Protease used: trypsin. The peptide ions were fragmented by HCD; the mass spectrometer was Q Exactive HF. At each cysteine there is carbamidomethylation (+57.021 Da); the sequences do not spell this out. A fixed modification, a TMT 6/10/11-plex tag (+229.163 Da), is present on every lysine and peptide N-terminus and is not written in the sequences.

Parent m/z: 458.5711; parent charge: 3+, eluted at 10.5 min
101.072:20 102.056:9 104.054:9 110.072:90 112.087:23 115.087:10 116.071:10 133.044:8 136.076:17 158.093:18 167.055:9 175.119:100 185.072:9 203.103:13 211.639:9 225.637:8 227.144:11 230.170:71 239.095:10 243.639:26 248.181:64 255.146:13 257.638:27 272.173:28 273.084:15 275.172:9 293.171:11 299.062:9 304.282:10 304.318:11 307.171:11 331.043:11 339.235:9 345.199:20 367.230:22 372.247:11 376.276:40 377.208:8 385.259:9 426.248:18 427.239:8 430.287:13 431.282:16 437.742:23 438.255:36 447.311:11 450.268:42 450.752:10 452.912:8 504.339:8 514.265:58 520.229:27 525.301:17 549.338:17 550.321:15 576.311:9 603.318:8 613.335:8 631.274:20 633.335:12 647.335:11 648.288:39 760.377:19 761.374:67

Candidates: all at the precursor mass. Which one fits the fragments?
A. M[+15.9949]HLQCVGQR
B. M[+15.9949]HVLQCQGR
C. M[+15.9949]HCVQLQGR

Answer: B

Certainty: secure, 99%
Ions assigned: {"Imm-Q": 101.072, "Imm-M": 104.054, "Imm-H": 110.072, "Imm-R-NH3": 112.087, "Imm-C(cam)": 133.044, "y1-NH3": 158.093, "y1": 175.119, "intact tag": 230.170, "b2++": 257.638, "b3++": 307.171, "b1": 377.208, "b2-CH4SO": 450.268, "b2": 514.265, "y4": 520.229, "b3-CH4SO": 549.338, "b3": 613.335, "y5": 648.288, "y6": 761.374}